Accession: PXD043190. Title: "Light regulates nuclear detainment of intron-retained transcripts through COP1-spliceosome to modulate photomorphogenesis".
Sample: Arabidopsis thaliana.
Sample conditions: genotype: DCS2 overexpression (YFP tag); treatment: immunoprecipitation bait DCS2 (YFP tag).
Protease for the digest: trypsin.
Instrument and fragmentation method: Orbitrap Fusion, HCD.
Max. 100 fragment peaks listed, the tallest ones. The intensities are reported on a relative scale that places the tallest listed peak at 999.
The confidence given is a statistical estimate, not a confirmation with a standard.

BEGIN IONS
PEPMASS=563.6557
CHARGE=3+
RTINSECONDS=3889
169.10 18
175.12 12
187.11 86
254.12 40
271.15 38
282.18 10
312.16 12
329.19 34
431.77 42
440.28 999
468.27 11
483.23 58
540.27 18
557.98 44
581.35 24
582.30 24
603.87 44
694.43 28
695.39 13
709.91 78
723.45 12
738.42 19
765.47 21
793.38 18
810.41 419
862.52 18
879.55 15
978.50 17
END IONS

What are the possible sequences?
1) NRPDVLDPALLRPGR (99%)

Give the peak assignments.
y8²⁺ 440.28; b7 810.41; y13²⁺ 709.91; b4 483.23; prec-NH3³⁺ 557.98; y11²⁺ 603.87; y8-NH3²⁺ 431.77; b2-NH3 254.12; b2 271.15; y3 329.19; y6-NH3 694.43; b5 582.30; y5-NH3 581.35; y7-NH3 765.47; y8-NH3 862.52; internal PA 169.10; internal PDVLD 540.27; b7-NH3 793.38; b9 978.50; y8 879.55; b6 695.39; y1 175.12; y4-NH3 468.27; internal PAL 282.18